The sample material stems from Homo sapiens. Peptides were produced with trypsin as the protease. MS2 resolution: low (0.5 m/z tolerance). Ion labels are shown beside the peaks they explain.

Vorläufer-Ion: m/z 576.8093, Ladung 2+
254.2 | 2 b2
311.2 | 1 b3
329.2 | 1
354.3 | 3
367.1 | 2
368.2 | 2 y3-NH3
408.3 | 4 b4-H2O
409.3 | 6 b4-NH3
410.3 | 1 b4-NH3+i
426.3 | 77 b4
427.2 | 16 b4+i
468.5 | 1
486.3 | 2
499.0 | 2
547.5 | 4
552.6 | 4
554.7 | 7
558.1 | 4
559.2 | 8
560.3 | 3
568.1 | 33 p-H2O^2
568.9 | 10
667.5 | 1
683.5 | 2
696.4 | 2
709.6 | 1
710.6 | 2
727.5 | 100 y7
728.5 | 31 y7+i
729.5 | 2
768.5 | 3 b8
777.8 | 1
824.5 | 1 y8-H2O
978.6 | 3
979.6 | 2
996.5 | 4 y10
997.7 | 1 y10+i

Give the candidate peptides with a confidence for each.
RPGDPGSTPLR, probability 99%

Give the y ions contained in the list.
y7 and y10.